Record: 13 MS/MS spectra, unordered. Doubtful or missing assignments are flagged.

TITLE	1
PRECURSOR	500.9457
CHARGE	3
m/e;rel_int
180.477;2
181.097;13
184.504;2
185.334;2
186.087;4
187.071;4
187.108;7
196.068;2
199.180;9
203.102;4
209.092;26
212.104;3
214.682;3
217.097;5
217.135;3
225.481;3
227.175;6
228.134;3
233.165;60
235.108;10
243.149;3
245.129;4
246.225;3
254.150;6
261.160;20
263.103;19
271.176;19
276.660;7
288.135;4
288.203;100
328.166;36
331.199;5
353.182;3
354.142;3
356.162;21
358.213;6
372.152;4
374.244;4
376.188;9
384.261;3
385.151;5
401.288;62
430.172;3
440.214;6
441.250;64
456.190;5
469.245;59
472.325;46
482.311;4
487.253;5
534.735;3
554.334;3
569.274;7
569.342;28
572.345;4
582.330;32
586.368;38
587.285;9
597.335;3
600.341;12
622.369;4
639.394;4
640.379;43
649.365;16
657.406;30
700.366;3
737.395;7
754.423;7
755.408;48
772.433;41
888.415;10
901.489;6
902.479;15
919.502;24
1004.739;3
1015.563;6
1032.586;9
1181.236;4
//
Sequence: (-18.01)-EPFLLFDANAILR
Est. probability: 75%
Could also be: none
Ion assignments: 181.097 = a2, 186.087 = int(AN), 187.071 = int(DA), 199.180 = int(LL-28), 209.092 = b2, 217.135 = int(PF-28), 227.175 = int(LL), 233.165 = int(FL-28), 235.108 = int(FD-28), 245.129 = int(PF), 261.160 = int(FL), 263.103 = int(FD), 271.176 = y2-17, 288.203 = y2, 328.166 = a3, 356.162 = b3, 358.213 = int(PFL), 372.152 = int(DANA), 374.244 = int(FLL), 376.188 = int(LFD), 384.261 = y3-17, 401.288 = y3, 441.250 = a4, 469.245 = b4, 472.325 = y4, 554.334 = a5, 569.342 = y5-17, 582.330 = b5, 586.368 = y5, 640.379 = y6-17, 657.406 = y6, 754.423 = y7-18, 755.408 = y7-17, 772.433 = y7, 901.489 = y8-18, 902.479 = y8-17, 919.502 = y8, 1015.563 = y9-17, 1032.586 = y9

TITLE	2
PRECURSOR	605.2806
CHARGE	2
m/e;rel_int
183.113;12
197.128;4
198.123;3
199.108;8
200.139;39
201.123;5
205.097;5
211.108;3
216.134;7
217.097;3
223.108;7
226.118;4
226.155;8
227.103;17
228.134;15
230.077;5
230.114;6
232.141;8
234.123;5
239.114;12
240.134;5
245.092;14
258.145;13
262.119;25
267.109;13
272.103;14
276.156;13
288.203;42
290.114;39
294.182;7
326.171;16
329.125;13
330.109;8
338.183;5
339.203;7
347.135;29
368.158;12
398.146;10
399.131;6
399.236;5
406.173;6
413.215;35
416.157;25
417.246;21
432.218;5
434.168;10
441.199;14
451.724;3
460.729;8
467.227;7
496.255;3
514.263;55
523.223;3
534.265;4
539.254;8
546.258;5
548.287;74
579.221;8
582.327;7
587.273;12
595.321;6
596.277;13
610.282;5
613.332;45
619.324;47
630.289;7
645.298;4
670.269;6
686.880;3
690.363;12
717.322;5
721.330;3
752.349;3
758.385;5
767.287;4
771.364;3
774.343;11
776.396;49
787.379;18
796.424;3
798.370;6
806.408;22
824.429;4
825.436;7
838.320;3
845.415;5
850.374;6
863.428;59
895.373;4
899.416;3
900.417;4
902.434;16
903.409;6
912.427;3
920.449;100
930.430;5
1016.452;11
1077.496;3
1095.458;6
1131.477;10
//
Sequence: (+27.99)-NFGSYVTHEK
Est. probability: 85%
Could also be: none
Monoisotopic mass: 1208.5462 Da
Mass error: +0.4 ppm
Ion assignments: 183.113 = int(VT-18), 201.123 = int(VT), 205.097 = int(FG), 239.114 = int(TH), 258.145 = y2-18, 262.119 = a2, 267.109 = int(HE), 272.103 = b2-18, 276.156 = y2, 290.114 = b2, 329.125 = b3-18, 330.109 = b3-17, 338.183 = int(VTH), 347.135 = b3, 368.158 = int(THE), 406.173 = a4, 413.215 = y3, 416.157 = b4-18, 432.218 = y7^2, 434.168 = b4, 451.724 = y8-18^2, 460.729 = y8^2, 467.227 = int(VTHE), 496.255 = y4-18, 514.263 = y4, 523.223 = b9-18^2, 534.265 = y9^2, 579.221 = b5-18, 595.321 = y5-18, 596.277 = precursor-18^2, 613.332 = y5, 758.385 = y6-18, 776.396 = y6, 845.415 = y7-18, 863.428 = y7, 902.434 = y8-18, 920.449 = y8

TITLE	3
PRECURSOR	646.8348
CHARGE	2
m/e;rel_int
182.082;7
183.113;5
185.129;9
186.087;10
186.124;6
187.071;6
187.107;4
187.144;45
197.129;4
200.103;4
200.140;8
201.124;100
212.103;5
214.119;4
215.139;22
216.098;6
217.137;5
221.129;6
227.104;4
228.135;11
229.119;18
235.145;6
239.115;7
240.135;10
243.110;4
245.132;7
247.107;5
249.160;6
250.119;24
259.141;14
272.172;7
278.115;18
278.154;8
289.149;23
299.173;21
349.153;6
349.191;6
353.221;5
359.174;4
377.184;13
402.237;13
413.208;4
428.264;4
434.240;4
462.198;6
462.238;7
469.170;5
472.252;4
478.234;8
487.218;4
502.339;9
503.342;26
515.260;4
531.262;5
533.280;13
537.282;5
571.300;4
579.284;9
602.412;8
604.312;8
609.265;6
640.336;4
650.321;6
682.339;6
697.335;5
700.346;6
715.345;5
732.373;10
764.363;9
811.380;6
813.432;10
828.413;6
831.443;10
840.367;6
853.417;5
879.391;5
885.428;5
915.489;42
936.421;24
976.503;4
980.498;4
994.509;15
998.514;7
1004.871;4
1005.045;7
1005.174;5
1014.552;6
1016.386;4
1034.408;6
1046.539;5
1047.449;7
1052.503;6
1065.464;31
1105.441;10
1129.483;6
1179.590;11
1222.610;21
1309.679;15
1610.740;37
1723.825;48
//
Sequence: LGQYVQAHTLY
Est. probability: 90%
Could also be: none
Monoisotopic mass: 1291.6561 Da
Mass error: -0.8 ppm
Ion assignments: 182.082 = y1, 299.173 = b3, 434.240 = a4, 462.238 = b4, 515.260 = y4-18, 533.280 = y4, 604.312 = y5, 715.345 = y6-17, 732.373 = y6, 813.432 = y7-18, 831.443 = y7, 976.503 = y8-18, 980.498 = b9-18, 994.509 = y8, 998.514 = b9, 1179.590 = y10

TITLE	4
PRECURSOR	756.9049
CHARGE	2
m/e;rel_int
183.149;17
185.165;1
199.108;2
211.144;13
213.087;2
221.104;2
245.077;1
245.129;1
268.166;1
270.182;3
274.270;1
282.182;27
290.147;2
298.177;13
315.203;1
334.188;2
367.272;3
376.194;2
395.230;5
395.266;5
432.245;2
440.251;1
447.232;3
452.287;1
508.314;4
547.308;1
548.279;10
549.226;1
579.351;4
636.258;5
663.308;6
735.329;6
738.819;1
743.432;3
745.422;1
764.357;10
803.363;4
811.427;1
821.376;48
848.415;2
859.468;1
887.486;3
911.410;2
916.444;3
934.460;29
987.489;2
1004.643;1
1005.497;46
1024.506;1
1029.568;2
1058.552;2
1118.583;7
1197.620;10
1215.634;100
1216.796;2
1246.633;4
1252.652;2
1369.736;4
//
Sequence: (+27.99)-GIVPIALGTDTAGSGR
Est. probability: 90%
Could also be: none
Monoisotopic mass: 1511.7944 Da
Mass error: +0.6 ppm
Ion assignments: 183.149 = int(PI-28), 199.108 = b2, 211.144 = int(PI), 270.182 = a3, 282.182 = int(PIA), 298.177 = b3, 376.194 = y4, 395.230 = b4, 395.266 = int(PIAL), 447.232 = y5, 452.287 = int(PIALG), 508.314 = b5, 548.279 = y6, 579.351 = b6, 663.308 = y7, 764.357 = y8, 803.363 = y9-18, 821.376 = y9, 916.444 = y10-18, 934.460 = y10, 987.489 = y11-18, 1005.497 = y11, 1118.583 = y12, 1197.620 = y13-18, 1215.634 = y13

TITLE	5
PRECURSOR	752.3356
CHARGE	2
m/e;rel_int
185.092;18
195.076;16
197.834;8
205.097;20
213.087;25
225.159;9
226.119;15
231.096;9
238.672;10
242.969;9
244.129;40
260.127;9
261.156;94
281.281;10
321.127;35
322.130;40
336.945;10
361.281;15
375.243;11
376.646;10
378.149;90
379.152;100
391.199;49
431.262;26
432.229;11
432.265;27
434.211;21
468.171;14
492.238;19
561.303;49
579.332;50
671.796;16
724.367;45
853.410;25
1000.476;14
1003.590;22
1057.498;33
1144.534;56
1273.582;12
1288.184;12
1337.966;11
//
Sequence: ETESGFEYGLFD(-18.01)K
Est. probability: 90%
Could also be: none
Monoisotopic mass: 1502.6565 Da
Mass error: +0.1 ppm
Ion assignments: 213.087 = b2-18, 226.119 = y2-18, 231.096 = b2, 244.129 = y2, 391.199 = y3, 561.303 = y5, 724.367 = y6, 853.410 = y7, 1000.476 = y8, 1057.498 = y9, 1144.534 = y10, 1273.582 = y11

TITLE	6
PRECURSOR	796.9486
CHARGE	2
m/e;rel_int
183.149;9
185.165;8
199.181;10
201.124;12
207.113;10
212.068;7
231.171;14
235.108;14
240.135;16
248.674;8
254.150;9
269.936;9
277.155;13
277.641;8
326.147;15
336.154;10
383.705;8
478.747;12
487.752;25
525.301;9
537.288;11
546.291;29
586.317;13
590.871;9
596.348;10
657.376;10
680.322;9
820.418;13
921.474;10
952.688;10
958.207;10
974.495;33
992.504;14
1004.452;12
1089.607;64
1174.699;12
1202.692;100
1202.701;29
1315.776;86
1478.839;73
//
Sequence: YATASAIAATAVASLVL
Est. probability: 90%
Could also be: none
Monoisotopic mass: 1591.8821 Da
Mass error: +0.3 ppm
Ion assignments: 207.113 = a2, 231.171 = y2, 235.108 = b2, 336.154 = b3, 820.418 = b9, 921.474 = b10, 974.495 = b11-18, 992.504 = b11

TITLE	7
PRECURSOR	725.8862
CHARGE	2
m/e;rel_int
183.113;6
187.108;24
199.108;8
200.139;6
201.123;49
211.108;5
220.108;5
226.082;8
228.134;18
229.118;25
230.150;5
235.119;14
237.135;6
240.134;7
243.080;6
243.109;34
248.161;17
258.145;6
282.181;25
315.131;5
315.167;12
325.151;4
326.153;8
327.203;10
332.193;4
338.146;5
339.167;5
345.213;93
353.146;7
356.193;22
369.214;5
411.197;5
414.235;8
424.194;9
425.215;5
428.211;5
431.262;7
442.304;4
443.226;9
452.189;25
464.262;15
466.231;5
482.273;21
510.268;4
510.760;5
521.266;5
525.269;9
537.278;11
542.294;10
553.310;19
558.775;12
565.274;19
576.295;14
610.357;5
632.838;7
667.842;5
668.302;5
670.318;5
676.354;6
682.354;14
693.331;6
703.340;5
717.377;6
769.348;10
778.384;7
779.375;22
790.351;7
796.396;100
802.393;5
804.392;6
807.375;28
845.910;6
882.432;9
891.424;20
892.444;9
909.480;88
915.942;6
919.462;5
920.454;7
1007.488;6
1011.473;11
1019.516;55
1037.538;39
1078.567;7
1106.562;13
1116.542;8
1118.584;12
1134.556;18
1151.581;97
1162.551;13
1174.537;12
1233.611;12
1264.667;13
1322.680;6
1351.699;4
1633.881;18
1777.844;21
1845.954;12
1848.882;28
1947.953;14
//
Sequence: VSINQINEAHPTK
Est. probability: 99%
Could also be: none
Monoisotopic mass: 1449.7576 Da
Mass error: +0.2 ppm
Ion assignments: 183.113 = int(SI-18), 187.108 = b2, 199.108 = int(PT), 200.139 = int(IN-28), 201.123 = int(SI), 228.134 = int(IN), 230.150 = y2-18, 235.119 = int(HP), 243.109 = int(NQ), 248.161 = y2, 282.181 = b3-18, 315.131 = int(NEA), 315.167 = int(SIN), 327.203 = y3-18, 338.146 = int(EAH), 345.213 = y3, 356.193 = int(INQ), 414.235 = b4, 428.211 = int(INEA), 443.226 = int(SINQ), 452.189 = int(NEAH), 464.262 = y4-18, 482.273 = y4, 510.268 = y9-18^2, 510.760 = y9-17^2, 525.269 = b5-17, 542.294 = b5, 553.310 = y5, 576.295 = y10^2, 632.838 = y11^2, 667.842 = y12-17^2, 676.354 = y12^2, 682.354 = y6, 717.377 = precursor-17^2, 778.384 = y7-18, 779.375 = y7-17, 796.396 = y7, 909.480 = y8, 1037.538 = y9, 1078.567 = a10, 1106.562 = b10, 1134.556 = y10-17, 1151.581 = y10, 1264.667 = y11, 1351.699 = y12

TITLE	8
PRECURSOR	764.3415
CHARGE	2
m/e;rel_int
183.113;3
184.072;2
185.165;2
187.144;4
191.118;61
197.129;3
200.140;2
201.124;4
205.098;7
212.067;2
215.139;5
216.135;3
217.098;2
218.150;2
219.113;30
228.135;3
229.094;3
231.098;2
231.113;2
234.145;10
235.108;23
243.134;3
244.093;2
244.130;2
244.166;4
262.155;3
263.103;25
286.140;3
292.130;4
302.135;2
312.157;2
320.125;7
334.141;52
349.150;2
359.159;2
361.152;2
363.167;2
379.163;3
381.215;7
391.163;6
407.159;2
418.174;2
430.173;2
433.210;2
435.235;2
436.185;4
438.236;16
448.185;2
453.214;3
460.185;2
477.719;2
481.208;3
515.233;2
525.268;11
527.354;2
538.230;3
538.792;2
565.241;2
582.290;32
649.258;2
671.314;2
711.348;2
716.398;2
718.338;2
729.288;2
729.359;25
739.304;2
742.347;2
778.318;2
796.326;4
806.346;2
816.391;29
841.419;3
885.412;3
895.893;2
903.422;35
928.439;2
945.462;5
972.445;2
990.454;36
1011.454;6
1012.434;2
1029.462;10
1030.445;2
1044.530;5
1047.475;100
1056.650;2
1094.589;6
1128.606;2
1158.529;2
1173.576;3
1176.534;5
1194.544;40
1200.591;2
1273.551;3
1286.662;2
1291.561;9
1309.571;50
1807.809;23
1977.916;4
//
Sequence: AFDFGSSSFGSGFSK
Est. probability: 99%
Could also be: none
Monoisotopic mass: 1526.6678 Da
Mass error: +0.4 ppm
Ion assignments: 191.118 = a2, 205.098 = int(FG), 216.135 = y2-18, 217.098 = int(SF-18), 219.113 = b2, 234.145 = y2, 235.108 = int(SF), 263.103 = int(FD), 292.130 = int(FGS), 320.125 = int(DFG), 334.141 = b3, 349.150 = int(FGSG), 379.163 = int(FGSS), 381.215 = y3, 407.159 = int(DFGS), 438.236 = y4, 453.214 = a4, 481.208 = b4, 515.233 = y11-18^2, 525.268 = y5, 538.230 = b5, 582.290 = y6, 711.348 = y7-18, 729.359 = y7, 816.391 = y8, 885.412 = y9-18, 903.422 = y9, 972.445 = y10-18, 990.454 = y10, 1029.462 = y11-18, 1030.445 = y11-17, 1047.475 = y11, 1176.534 = y12-18, 1194.544 = y12, 1291.561 = y13-18, 1309.571 = y13

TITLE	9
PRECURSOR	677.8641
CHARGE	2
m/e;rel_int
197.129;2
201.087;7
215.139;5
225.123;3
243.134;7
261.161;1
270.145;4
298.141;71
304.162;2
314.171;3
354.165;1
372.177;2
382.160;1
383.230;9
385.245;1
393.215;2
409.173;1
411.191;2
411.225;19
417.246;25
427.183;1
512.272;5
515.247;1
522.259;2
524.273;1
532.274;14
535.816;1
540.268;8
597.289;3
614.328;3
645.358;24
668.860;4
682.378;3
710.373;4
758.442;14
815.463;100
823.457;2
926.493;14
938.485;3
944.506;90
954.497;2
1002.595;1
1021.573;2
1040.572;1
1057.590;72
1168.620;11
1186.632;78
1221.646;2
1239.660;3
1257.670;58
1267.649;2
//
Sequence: PAELEGLLDLER
Est. probability: 99%
Could also be: none
Monoisotopic mass: 1353.7140 Da
Mass error: -0.3 ppm
Ion assignments: 201.087 = int(AE), 215.139 = int(EL-28), 225.123 = int(EL-18), 243.134 = int(EL), 270.145 = a3, 298.141 = b3, 304.162 = y2, 314.171 = int(AEL), 354.165 = int(ELE-18), 372.177 = int(ELE), 383.230 = a4, 393.215 = b4-18, 411.225 = b4, 417.246 = y3, 512.272 = a5, 515.247 = y4-17, 522.259 = b5-18, 532.274 = y4, 540.268 = b5, 597.289 = b6, 645.358 = y5, 668.860 = precursor-18^2, 682.378 = a7, 710.373 = b7, 758.442 = y6, 815.463 = y7, 823.457 = b8, 926.493 = y8-18, 938.485 = b9, 944.506 = y8, 1040.572 = y9-17, 1057.590 = y9, 1168.620 = y10-18, 1186.632 = y10, 1239.660 = y11-18, 1257.670 = y11

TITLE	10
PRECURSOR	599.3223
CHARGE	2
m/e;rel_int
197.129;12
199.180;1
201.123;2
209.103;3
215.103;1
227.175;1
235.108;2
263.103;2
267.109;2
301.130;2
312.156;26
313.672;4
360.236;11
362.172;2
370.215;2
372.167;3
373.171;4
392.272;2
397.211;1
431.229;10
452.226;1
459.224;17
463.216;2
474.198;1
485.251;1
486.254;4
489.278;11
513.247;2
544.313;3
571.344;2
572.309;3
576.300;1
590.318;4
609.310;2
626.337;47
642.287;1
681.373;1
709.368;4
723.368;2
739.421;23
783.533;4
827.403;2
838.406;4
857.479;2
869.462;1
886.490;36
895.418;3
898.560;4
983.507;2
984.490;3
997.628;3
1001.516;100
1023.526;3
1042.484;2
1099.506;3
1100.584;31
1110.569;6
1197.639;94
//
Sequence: PVDFIHEGKR
Est. probability: 99%
Could also be: none
Monoisotopic mass: 1196.6302 Da
Mass error: -0.1 ppm
Ion assignments: 197.129 = b2, 215.103 = int(VD), 235.108 = int(DF-28), 263.103 = int(DF), 267.109 = int(HE), 312.156 = b3, 313.672 = y5^2, 360.236 = y3, 362.172 = int(VDF), 370.215 = y6^2, 431.229 = a4, 452.226 = int(HEGK), 459.224 = b4, 489.278 = y4, 513.247 = int(DFIH), 544.313 = a5, 572.309 = b5, 590.318 = precursor-18^2, 609.310 = y5-17, 626.337 = y5, 681.373 = a6, 709.368 = b6, 739.421 = y6, 838.406 = b7, 869.462 = y7-17, 886.490 = y7, 983.507 = y8-18, 984.490 = y8-17, 1001.516 = y8, 1023.526 = b9, 1100.584 = y9, 1197.639 = precursor

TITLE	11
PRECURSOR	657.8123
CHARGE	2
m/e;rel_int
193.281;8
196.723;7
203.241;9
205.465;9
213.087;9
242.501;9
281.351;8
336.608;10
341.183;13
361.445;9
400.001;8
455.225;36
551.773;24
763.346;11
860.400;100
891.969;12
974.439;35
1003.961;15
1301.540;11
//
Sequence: PDKNPSEEAAEK
Est. probability: 90%
Could also be: none
Monoisotopic mass: 1313.6099 Da
Mass error: +0.1 ppm
Ion assignments: 213.087 = b2, 341.183 = b3, 455.225 = b4, 551.773 = y10^2, 763.346 = y7, 860.400 = y8, 974.439 = y9

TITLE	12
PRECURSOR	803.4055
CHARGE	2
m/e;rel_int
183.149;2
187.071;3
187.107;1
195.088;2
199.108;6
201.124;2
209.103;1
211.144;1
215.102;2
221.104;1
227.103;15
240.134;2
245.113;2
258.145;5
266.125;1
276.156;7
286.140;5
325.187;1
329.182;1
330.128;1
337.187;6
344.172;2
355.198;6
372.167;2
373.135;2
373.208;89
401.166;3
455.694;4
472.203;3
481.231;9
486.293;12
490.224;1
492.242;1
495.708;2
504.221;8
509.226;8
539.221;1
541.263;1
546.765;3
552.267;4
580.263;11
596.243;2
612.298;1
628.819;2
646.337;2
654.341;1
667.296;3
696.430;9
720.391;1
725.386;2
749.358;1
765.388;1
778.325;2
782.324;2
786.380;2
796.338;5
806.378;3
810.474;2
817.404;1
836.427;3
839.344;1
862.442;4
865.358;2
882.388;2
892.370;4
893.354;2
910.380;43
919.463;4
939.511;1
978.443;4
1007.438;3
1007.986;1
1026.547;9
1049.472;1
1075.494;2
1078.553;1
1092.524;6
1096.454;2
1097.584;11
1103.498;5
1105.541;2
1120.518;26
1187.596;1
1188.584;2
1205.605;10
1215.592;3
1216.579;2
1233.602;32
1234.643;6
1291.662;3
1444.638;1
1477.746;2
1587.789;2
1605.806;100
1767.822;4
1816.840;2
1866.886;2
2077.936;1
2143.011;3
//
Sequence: AGWGHASENPLLPEK
Est. probability: 99%
Could also be: none
Monoisotopic mass: 1604.7947 Da
Mass error: +1.1 ppm
Ion assignments: 183.149 = int(PL-28), 195.088 = int(GH), 199.108 = int(PE-28), 209.103 = int(HA), 211.144 = int(PL), 227.103 = int(PE), 258.145 = y2-18, 266.125 = int(GHA), 276.156 = y2, 325.187 = int(NPL), 344.172 = a4, 355.198 = y3-18, 372.167 = b4, 373.208 = y3, 455.694 = b9^2, 481.231 = a5, 486.293 = y4, 495.708 = b10-17^2, 504.221 = b10^2, 509.226 = b5, 552.267 = a6, 580.263 = b6, 646.337 = y12^2, 667.296 = b7, 696.430 = y6, 778.325 = b8-18, 796.338 = b8, 810.474 = y7, 882.388 = a9, 892.370 = b9-18, 893.354 = b9-17, 910.380 = b9, 939.511 = y8, 1007.438 = b10, 1026.547 = y9, 1092.524 = a11, 1097.584 = y10, 1103.498 = b11-17, 1120.518 = b11, 1205.605 = a12, 1215.592 = b12-18, 1216.579 = b12-17, 1233.602 = b12, 1234.643 = y11, 1291.662 = y12, 1477.746 = y13, 1605.806 = precursor

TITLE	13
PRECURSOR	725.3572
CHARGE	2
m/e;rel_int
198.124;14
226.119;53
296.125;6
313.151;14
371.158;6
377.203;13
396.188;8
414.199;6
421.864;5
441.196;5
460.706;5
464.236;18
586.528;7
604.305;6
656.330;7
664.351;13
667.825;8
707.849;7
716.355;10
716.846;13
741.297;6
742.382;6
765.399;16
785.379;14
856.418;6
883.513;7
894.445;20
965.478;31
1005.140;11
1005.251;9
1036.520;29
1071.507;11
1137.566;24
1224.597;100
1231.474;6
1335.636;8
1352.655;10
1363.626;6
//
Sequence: PQSTAAETSISTEK
Est. probability: 99%
Could also be: none
Monoisotopic mass: 1448.6995 Da
Mass error: +0.3 ppm
Ion assignments: 198.124 = a2, 226.119 = b2, 296.125 = b3-17, 313.151 = b3, 377.203 = y3, 396.188 = b4-18, 414.199 = b4, 464.236 = y4, 664.351 = y6, 667.825 = y13-18^2, 716.355 = precursor-18^2, 716.846 = precursor-17^2, 765.399 = y7, 894.445 = y8, 965.478 = y9, 1036.520 = y10, 1137.566 = y11, 1224.597 = y12, 1335.636 = y13-17, 1352.655 = y13

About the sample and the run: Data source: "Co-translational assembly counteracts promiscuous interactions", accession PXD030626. The sample was sourced from Saccharomyces cerevisiae. For digestion, trypsin was used. Mass spectrometer: Orbitrap Fusion Lumos. Multiply charged fragments may be listed at their singly charged m/z, since the data were charge-deconvoluted.